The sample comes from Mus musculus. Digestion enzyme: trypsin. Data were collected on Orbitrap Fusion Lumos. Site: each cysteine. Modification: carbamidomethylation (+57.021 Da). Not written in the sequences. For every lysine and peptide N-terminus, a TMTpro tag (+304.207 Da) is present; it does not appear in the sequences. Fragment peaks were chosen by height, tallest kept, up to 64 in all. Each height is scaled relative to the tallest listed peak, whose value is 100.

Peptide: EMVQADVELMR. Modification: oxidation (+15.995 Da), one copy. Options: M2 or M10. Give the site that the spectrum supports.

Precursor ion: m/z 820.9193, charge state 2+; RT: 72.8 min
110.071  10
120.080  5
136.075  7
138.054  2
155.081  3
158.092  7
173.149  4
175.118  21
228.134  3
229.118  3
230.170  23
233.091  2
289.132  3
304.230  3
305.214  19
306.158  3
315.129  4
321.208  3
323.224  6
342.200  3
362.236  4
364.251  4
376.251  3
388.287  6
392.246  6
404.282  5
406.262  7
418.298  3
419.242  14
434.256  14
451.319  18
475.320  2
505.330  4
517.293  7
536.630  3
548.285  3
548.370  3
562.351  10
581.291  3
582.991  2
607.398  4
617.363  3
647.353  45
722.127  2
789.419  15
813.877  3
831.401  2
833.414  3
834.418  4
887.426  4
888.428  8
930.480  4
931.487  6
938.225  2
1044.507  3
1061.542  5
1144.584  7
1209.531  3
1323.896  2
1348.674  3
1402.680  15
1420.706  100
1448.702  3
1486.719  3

y2 at 306.158, y3 at 419.242 and y5 at 647.353 can be explained by M2 but not by M10. It is on M2, making the peptide EM[+15.9949]VQADVELMR.

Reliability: near certain
Fragment assignments: 175.12: y1 | 306.16: y2 | 419.24: y3 | 548.29: y4 | 647.35: y5 | 833.41: y7 | 434.26: b1 | 581.29: b2 | 158.09: y1-17 | 289.13: y2-17 | 517.29: b2-64 | 930.48: b6-64 | 1448.70: b10-18 | 406.26: a1 | 315.13: internal QAD | 342.20: internal VEL | 305.21: tag ion